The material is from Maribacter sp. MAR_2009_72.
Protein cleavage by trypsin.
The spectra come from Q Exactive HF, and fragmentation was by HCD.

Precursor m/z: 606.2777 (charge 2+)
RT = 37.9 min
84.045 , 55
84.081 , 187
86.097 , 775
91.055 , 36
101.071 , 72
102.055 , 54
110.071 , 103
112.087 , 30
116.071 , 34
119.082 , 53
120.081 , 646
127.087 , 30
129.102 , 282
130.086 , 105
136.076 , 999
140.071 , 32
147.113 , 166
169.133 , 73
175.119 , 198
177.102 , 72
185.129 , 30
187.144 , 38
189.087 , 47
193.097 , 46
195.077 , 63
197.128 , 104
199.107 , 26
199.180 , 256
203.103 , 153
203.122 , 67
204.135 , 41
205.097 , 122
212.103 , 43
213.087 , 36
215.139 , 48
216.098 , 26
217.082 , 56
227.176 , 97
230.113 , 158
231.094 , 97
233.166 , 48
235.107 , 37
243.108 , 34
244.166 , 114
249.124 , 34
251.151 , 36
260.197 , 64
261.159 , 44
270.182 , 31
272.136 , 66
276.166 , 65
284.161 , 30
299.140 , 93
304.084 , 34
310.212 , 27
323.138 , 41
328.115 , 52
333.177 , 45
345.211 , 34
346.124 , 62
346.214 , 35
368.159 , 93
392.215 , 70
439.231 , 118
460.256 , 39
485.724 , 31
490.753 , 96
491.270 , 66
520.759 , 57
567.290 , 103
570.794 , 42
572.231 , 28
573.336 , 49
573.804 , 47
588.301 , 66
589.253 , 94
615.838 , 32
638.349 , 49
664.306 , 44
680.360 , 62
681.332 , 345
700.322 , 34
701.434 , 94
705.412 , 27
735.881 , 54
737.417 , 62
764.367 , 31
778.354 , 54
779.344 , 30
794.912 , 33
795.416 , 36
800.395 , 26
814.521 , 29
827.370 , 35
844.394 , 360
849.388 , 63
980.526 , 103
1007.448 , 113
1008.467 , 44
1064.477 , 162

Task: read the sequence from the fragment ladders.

The precursor at m/z 606.2777 with charge 2+ has a neutral mass of 1210.541 Da.

With water plus a proton (19.018) as the starting point, the y ladder from the C-terminus reads:
y1 175.119: +156.101 = R
y2 276.166: +101.047 = T
y3 439.231: +163.065 = Y
y4 567.290: +128.059 = Q
y5 681.332: +114.042 = N
y6 844.394: +163.062 = Y
y7 1007.448: +163.054 = Y
y8 1064.477: +57.029 = G
From the last y ion up to MH+: 147.07 = F

b ladder as read from the N-terminus, with a proton (1.007) as the base:
b2 205.097: +204.090 = tentatively F + G, order unknown
b3 368.159: +163.062 = Y

The matched peptide is FGYYNQYTR, calculated mass 1210.541 Da.

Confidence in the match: very high, 99%
Peak assignments: 136.076: immonium Y, 120.081: immonium F, 844.394: y6, 681.332: y5, 175.119: y1, 1064.477: y8, 205.097: b2, 439.231: y3, 1007.448: y7, 567.290: y4, 368.159: b3, 177.102: a2, 101.071: immonium Q, 276.166: y2, 84.045: immonium Q-NH3, 664.306: y5-NH3, 827.370: y6-NH3, 112.087: immonium R-NH3